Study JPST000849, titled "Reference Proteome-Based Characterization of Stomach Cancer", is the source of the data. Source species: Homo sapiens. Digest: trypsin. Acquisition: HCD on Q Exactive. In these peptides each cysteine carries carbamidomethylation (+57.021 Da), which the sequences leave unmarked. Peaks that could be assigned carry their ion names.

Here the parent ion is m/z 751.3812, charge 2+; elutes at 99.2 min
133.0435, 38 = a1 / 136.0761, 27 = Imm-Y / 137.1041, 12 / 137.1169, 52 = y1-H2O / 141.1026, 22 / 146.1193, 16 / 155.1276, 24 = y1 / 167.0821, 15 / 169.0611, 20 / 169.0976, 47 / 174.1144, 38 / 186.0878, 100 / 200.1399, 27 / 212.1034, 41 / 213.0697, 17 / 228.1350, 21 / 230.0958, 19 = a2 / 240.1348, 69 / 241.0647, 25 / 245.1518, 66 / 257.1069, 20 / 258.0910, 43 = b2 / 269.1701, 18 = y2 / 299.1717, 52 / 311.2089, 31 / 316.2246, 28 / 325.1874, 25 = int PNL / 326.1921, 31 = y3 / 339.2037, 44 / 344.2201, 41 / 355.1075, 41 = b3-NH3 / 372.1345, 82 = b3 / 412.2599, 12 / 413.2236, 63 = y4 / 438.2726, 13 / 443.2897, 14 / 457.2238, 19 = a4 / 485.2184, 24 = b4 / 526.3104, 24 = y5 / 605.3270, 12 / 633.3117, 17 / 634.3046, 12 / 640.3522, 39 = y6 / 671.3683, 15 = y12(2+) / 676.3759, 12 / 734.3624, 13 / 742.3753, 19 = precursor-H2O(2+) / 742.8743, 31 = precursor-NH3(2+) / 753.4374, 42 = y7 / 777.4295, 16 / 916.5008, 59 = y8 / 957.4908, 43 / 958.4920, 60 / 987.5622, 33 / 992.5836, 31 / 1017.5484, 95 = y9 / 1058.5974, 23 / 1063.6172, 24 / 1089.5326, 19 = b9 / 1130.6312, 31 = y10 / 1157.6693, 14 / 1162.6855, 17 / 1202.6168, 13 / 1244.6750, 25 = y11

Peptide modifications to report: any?
Yes, as follows: a heavy SILAC label on K13.

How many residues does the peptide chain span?
Residues: 13.

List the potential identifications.
CPNLTYLNLSGNK[+8.0142]
ID confidence: 99%

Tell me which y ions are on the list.
y1, y2, y3, y4, y5, y6, y7, y8, y9, y10, y11 and y12.

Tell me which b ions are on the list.
b2, b3, b4 and b9.

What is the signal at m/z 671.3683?
m/z 671.3683: y12(2+), the last 12 residues (PNLTYLNLSGNK), charge 2+.

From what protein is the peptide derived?
Acidic leucine-rich nuclear phosphoprotein 32 family member E (ANP32E, Q9BTT0), residues 87 to 99.